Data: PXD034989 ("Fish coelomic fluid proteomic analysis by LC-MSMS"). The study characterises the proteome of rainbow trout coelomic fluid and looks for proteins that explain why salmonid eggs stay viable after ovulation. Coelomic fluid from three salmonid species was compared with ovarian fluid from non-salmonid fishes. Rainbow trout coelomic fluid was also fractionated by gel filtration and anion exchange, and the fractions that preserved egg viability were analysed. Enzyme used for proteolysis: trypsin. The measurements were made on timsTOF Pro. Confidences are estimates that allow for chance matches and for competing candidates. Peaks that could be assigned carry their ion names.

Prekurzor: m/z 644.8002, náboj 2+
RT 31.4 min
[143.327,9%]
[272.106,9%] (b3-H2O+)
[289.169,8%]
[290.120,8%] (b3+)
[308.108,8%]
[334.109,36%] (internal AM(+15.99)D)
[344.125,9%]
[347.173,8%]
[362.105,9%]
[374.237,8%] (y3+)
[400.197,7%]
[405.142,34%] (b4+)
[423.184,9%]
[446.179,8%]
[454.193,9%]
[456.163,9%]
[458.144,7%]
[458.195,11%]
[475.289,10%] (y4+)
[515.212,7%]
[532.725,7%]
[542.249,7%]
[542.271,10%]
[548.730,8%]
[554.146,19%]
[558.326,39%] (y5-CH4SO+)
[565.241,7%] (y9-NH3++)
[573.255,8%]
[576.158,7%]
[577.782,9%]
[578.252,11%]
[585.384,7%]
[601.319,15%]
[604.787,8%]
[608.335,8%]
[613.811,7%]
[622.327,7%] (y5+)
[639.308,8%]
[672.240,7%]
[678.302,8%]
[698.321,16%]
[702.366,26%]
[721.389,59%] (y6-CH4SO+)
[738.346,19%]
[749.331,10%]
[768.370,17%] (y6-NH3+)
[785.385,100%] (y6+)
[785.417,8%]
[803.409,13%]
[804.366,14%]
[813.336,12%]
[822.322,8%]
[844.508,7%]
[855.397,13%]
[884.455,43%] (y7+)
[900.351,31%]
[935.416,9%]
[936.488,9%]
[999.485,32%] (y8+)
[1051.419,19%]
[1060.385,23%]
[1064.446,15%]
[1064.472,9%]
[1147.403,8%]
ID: AAM(+15.99)DVYM(+15.99)TQVK
Match confidence: 99%
Monoisotopic mass: 1287.5839 Da
Precursor mass error: +1.5 ppm
Bond coverage: 6 of 10
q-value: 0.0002
Protein: Apolipoprotein A-Ib (apoa1b, A0A8C9ZIM2)
Protein positions: 32-42
Neutral mass: 1287.586 Da